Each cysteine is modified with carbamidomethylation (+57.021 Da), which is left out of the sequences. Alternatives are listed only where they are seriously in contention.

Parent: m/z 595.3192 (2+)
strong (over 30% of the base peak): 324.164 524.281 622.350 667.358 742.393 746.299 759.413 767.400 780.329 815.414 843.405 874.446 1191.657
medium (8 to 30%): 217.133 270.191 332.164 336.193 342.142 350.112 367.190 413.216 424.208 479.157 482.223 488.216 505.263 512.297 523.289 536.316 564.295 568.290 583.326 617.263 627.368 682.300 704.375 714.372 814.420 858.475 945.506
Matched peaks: {"367.190": "y3", "523.289": "y5", "622.350": "y6", "759.413": "y7", "858.475": "y8", "945.506": "y9", "332.164": "b3", "568.290": "b5", "667.358": "b6", "742.393": "y7-NH3", "413.216": "b4-H2O", "217.133": "a2", "324.164": "int. SVH"}
Sequences that fit:
1) MLSVHVVGYGK - 99%
Calculated mass: 1188.6325 Da; Share of listed intensity explained: 38%; Cleavages seen: 6 of 10; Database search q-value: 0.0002; Organism: Mus musculus; Observed mass: 1188.624 Da

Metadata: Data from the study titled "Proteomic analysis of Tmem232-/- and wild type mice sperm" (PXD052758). Source species: Mus musculus. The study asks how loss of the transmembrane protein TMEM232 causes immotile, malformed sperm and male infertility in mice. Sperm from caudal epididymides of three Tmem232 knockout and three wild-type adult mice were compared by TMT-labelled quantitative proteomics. The sample: material: sperm from caudal epididymis; time: 8 weeks old; multiplexed genotypes: Tmem232 knockout and wild type. The protease used was trypsin. MS/MS acquired on timsTOF Pro. Multiply charged fragments may be listed at their singly charged m/z, since the data were charge-deconvoluted.